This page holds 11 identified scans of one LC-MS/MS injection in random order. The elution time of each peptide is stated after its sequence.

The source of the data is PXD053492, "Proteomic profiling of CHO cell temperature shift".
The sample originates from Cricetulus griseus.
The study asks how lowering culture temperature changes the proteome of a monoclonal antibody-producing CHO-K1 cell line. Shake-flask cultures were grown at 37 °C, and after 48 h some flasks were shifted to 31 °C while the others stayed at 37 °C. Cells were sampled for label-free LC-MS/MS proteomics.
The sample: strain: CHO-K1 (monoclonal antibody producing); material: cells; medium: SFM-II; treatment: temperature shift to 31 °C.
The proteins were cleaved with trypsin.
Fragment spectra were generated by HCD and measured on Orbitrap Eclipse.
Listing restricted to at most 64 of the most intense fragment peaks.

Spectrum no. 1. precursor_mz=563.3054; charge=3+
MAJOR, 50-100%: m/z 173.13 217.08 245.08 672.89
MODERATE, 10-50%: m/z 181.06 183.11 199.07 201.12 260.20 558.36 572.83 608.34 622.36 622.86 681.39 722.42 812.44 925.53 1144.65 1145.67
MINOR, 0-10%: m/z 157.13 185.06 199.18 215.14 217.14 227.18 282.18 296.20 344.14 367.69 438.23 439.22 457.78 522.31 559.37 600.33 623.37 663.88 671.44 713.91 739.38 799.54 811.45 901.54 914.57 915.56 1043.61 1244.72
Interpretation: DEVTVTEDKINALIK
Certainty: 0.99
Fragment matches: y2+ (260.20), y5+ (558.36), y6+ (671.44), y7+ (799.54), y8+ (914.57), y8++ (457.78), y9+ (1043.61), y9++ (522.31), y10+ (1144.65), y10++ (572.83), y11++ (622.36), y12++ (672.89), y13++ (722.42), b2+ (245.08), b3+ (344.14), y12-H2O++ (663.88), y13-NH3++ (713.91), a2+ (217.08), internal-VT-CO (173.13), internal-VT-H2O (183.11), internal-LI-CO (199.18), internal-VT (201.12), internal-LI (227.18), y11++ isotope (622.86)
Elution time: 92.1 minutes

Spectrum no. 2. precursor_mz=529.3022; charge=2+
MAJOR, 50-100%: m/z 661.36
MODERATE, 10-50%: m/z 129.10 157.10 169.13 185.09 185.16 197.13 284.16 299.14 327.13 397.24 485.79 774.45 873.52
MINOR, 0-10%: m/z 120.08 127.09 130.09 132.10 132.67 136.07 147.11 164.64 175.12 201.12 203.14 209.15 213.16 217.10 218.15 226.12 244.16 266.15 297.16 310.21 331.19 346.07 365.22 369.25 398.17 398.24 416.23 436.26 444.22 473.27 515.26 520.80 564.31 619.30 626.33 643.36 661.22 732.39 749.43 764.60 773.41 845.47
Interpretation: SPVLPQAFAK
Certainty: 0.99
Fragment matches: y1+ (147.11), y2+ (218.15), y3+ (365.22), y4+ (436.26), y5+ (564.31), y6+ (661.36), y6++ (331.19), y7+ (774.45), y8+ (873.52), y9++ (485.79), b2+ (185.09), b3+ (284.16), b4+ (397.24), y1-H2O+ (129.10), y1-NH3+ (130.09), y2-NH3+ (201.12), b3-H2O+ (266.15), a2+ (157.10), a4+ (369.25), precursor-NH3++ (520.80), internal-PV-CO (169.13), internal-VL-CO (185.16), internal-PV (197.13), internal-VL (213.16), internal-PQ (226.12), internal-PQA (297.16), internal-PVL (310.21), internal-PQAF (444.22), internal-PQAFA (515.26), immonium F (120.08)
Elution time: 66.5 minutes

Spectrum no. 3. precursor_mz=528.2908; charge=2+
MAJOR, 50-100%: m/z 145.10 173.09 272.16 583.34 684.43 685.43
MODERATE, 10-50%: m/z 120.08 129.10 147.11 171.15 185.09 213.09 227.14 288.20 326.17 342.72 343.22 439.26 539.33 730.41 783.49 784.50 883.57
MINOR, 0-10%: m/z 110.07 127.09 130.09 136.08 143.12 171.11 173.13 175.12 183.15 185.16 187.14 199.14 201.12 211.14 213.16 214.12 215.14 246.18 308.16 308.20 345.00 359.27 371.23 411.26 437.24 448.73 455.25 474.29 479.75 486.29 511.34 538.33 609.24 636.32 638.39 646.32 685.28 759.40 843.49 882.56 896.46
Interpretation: DPLFPPIEK
Certainty: 0.99
Fragment matches: y1+ (147.11), y4+ (486.29), y5+ (583.34), y6+ (730.41), y7+ (843.49), b2+ (213.09), b3+ (326.17), y1-H2O+ (129.10), y1-NH3+ (130.09), y3-H2O+ (371.23), b3-H2O+ (308.16), a2+ (185.09), immonium F (120.08)
Elution time: 85.8 minutes

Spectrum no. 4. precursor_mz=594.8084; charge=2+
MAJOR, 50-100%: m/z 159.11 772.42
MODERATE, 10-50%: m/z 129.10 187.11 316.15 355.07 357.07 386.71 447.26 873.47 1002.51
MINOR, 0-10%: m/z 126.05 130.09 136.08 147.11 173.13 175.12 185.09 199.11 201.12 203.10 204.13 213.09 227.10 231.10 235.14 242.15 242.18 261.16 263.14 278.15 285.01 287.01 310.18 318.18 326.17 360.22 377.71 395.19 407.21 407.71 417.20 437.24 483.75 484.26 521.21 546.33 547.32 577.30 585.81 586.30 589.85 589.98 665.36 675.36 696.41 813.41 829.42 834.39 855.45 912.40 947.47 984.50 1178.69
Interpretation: SVETPEVSVGGK
Certainty: 0.99
Fragment matches: y1+ (147.11), y2+ (204.13), y3+ (261.16), y4+ (360.22), y5+ (447.26), y6+ (546.33), y7+ (675.36), y8+ (772.42), y8++ (386.71), y9+ (873.47), y9++ (437.24), y10+ (1002.51), b2+ (187.11), b3+ (316.15), b4+ (417.20), y1-H2O+ (129.10), y1-NH3+ (130.09), y8-H2O++ (377.71), y9-H2O+ (855.45), y10-H2O+ (984.50), a2+ (159.11), precursor-H2O++ (585.81), precursor-NH3++ (586.30), internal-TP (199.11), internal-ET-CO (203.10), internal-ET-H2O (213.09), internal-PE (227.10), internal-ET (231.10), internal-PEV (326.17)
Elution time: 48.6 minutes

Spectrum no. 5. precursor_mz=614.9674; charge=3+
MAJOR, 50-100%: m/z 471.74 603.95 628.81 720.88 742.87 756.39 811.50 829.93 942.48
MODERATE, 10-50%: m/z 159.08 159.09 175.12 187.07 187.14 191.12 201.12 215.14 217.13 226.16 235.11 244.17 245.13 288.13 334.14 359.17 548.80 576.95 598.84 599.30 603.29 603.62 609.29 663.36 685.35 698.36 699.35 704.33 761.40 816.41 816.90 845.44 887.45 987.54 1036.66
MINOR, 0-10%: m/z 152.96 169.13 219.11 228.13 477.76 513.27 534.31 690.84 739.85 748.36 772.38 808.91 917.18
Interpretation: NPFDIC[Carbamidomethyl]AASYRPIYR
Certainty: 0.99
Fragment matches: y1+ (175.12), y7++ (477.76), y8++ (513.27), y9++ (548.80), y10++ (628.81), y11++ (685.35), y12++ (742.87), y13++ (816.41), y14+++ (576.95), b3+ (359.17), precursor-NH3+++ (609.29)
Elution time: 82.9 minutes

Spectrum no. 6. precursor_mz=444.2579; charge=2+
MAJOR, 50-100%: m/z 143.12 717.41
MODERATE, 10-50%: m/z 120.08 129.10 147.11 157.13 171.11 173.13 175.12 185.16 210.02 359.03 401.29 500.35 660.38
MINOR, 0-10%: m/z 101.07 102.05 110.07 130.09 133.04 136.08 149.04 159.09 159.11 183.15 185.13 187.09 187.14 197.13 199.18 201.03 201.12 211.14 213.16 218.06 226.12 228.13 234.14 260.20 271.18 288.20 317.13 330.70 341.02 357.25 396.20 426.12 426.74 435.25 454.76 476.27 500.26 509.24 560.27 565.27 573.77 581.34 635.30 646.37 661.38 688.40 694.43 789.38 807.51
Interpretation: GLGC[Carbamidomethyl]VLIR
Certainty: 0.99
Fragment matches: y1+ (175.12), y2+ (288.20), y3+ (401.29), y4+ (500.35), y5+ (660.38), y5++ (330.70), y6+ (717.41), b2+ (171.11), b3+ (228.13), y2-NH3+ (271.18), a2+ (143.12), precursor-H2O++ (435.25), internal-VL-CO (185.16), internal-VL (213.16), internal-GC[Carbamidomethyl] (218.06), internal-GC[Carbamidomethyl]V (317.13), immonium C(cam) (133.04)
Elution time: 65.0 minutes

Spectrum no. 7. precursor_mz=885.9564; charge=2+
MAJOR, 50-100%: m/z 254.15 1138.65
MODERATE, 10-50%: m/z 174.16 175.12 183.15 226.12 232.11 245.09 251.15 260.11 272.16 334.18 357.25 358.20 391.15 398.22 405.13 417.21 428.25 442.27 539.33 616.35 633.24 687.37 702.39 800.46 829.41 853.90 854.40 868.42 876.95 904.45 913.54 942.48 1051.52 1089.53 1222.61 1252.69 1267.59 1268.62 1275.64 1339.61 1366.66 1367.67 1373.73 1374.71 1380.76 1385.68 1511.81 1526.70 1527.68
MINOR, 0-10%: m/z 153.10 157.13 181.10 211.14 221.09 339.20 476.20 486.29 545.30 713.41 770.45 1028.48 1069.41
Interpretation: QMMQNPQILAALQER
Certainty: 0.98
Fragment matches: y1+ (175.12), y4+ (545.30), y5+ (616.35), y6+ (687.37), y7+ (800.46), y8+ (913.54), y10+ (1138.65), y11+ (1252.69), y12+ (1380.76), y13+ (1511.81), b2+ (260.11), b3+ (391.15), b5+ (633.24), a2+ (232.11), precursor-H2O++ (876.95), internal-PQI (339.20)
Elution time: 93.2 minutes

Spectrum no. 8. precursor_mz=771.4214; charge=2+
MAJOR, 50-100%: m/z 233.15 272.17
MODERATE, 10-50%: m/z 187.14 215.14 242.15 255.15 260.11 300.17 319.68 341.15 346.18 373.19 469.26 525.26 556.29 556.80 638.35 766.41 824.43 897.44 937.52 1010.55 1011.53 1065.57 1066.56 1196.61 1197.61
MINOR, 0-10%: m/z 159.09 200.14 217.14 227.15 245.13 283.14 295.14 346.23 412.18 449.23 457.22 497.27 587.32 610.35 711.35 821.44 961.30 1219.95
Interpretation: WLPAGDALLQMITI
Certainty: 0.99
Fragment matches: y2+ (233.15), y3+ (346.23), b2+ (300.17), b7+ (711.35), b8+ (824.43), b9+ (937.52), b10+ (1065.57), b11+ (1196.61), y2-H2O+ (215.14), y5-H2O+ (587.32), a2+ (272.17), internal-MI-CO (217.14), internal-LQ (242.15), internal-MI (245.13), internal-QM (260.11), internal-PAGD (341.15), internal-MIT (346.18), internal-LQM (373.19), internal-PAGDAL (525.26), immonium W (159.09), b11+ isotope (1197.61)
Elution time: 145.8 minutes

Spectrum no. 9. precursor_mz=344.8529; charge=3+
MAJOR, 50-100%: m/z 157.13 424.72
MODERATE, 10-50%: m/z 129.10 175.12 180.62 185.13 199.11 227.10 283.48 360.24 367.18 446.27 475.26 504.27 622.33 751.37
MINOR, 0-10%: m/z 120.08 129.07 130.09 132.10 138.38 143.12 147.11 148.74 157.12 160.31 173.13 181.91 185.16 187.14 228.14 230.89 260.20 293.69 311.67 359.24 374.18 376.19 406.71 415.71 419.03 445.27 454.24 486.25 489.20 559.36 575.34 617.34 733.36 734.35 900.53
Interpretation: ALPEFDGKR
Certainty: 0.99
Fragment matches: y1+ (175.12), y3+ (360.24), y3++ (180.62), y4+ (475.26), y5+ (622.33), y5++ (311.67), y6+ (751.37), y6++ (376.19), y7++ (424.72), y7+++ (283.48), b2+ (185.13), y6-H2O+ (733.36), y6-NH3+ (734.35), y6-H2O++ (367.18), y7-H2O++ (415.71), a2+ (157.13), internal-PE-CO (199.11), internal-PE (227.10), internal-PEFD (489.20), immonium F (120.08)
Elution time: 40.7 minutes

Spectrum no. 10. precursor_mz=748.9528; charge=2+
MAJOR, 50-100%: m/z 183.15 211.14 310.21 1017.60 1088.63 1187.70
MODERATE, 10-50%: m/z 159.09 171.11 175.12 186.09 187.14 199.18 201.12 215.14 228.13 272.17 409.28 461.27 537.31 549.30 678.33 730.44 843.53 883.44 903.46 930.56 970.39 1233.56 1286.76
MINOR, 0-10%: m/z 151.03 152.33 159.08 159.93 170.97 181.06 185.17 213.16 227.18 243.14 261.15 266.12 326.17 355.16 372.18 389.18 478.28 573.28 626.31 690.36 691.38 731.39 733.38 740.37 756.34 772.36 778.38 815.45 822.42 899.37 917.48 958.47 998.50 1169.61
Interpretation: PLVVASSLGLVSLGGK
Certainty: 0.99
Fragment matches: y3+ (261.15), y5+ (461.27), y8+ (730.44), y9+ (843.53), y10+ (930.56), y11+ (1017.60), y12+ (1088.63), y13+ (1187.70), y14+ (1286.76), b2+ (211.14), b3+ (310.21), b4+ (409.28), a2+ (183.15), internal-AS (159.08), internal-VA (171.11), internal-LV-CO (185.17), internal-SL (201.12), internal-LV (213.16), internal-LGG (228.13)
Elution time: 106.1 minutes

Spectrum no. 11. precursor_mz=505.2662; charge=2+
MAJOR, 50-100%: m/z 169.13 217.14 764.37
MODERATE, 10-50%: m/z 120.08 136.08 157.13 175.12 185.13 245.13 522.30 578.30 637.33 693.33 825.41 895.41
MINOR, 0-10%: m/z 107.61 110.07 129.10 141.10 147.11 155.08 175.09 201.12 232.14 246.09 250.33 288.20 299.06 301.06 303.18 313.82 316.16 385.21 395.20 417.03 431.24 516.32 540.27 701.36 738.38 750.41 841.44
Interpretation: ALSTDYALR
Certainty: 0.99
Fragment matches: y1+ (175.12), y2+ (288.20), y4+ (522.30), y5+ (637.33), y6+ (738.38), y7+ (825.41), b2+ (185.13), a2+ (157.13), immonium Y (136.08)
Elution time: 55.3 minutes